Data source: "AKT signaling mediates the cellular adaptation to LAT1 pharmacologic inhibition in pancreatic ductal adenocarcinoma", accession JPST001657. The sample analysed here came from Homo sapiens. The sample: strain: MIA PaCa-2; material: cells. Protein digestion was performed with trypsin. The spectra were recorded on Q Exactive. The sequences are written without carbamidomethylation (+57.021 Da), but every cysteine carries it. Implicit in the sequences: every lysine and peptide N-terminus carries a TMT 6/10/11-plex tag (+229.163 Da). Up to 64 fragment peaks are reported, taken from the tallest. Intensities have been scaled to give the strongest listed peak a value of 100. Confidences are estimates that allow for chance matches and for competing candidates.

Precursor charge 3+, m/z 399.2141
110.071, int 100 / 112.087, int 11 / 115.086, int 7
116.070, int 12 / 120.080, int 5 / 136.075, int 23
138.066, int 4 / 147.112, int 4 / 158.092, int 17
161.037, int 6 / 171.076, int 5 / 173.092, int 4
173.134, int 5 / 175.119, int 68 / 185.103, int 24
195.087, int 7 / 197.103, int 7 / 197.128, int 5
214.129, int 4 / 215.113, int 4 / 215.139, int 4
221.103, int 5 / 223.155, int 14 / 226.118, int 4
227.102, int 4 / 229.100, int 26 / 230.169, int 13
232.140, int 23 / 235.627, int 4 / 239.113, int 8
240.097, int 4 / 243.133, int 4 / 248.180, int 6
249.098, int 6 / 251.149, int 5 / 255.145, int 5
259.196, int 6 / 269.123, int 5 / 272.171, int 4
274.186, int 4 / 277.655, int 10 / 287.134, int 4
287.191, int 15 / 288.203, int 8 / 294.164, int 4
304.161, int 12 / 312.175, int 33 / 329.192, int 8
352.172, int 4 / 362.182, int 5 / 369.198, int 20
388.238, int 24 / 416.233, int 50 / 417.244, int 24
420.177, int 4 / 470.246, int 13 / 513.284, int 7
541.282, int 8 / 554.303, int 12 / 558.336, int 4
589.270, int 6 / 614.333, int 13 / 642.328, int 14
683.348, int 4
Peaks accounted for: 110.071: immonium H | 175.119: y1 | 416.233: b2 | 388.238: a2 | 417.244: y3 | 158.092: y1-NH3 | 287.191: b1 | 642.328: b4 | 223.155: int. HI-CO | 230.169: cleaved tag | 614.333: a4 | 304.161: y2 | 554.303: y4 | 112.087: immonium R-NH3 | 277.655: y4++ | 513.284: b3 | 259.196: a1 | 251.149: int. HI | 683.348: y5 | 215.139: int. IE-CO | 287.134: y2-NH3 | 243.133: int. IE | 227.102: int. EP
Best hit: GEPEHIER (very strong, 99%)
PTMs: only the fixed ones
Source protein: Delta(14)-sterol reductase LBR (LBR, Q14739)
Protein positions: 134-141
Termini: one end was not made by the enzyme
Stretches of unproven order: none